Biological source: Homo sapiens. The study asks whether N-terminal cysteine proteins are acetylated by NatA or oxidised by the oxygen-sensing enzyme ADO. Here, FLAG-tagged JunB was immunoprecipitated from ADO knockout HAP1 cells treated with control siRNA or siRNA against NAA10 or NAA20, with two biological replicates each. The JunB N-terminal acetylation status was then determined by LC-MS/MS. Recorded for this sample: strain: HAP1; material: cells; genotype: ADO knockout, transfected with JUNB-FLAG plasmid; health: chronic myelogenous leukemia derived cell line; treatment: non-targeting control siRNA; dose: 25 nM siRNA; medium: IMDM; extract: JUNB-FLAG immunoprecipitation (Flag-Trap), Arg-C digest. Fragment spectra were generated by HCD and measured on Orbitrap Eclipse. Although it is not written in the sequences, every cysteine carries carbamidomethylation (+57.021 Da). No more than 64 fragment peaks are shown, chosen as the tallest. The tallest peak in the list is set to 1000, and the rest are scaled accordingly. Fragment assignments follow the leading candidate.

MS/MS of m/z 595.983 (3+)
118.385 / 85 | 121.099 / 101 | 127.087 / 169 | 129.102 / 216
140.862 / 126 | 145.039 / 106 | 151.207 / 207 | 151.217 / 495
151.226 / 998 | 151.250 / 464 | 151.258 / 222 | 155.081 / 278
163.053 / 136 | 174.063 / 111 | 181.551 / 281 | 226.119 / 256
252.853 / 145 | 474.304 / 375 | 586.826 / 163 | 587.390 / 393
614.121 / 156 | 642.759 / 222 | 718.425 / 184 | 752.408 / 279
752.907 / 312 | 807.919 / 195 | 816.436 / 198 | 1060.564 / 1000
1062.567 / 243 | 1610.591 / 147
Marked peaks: {"y4": 474.304, "y5 +L": 587.390, "y6 +M": 718.425, "y9 +PMN": 1060.564, "y13++": 752.408, "y14++ +Q": 816.436, "b2 +GP": 155.081, "y14-NH3++": 807.919, "a2": 127.087, "y13++ isotope": 752.907}
Likeliest peptide: GPQSLDKPMNMLSVLR
Confidence in the match: 90%
Modifications: none; Elemental formula: C76H132N22O23S2; Share of listed intensity explained: 41%; Bond coverage: 6 of 15; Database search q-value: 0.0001; Protein: Zinc finger protein 536 (ZNF536, O15090); Observed mass: 1784.927 Da; Stretches of unproven order: G1-P2, S4-K7, P8-N10, S13-R16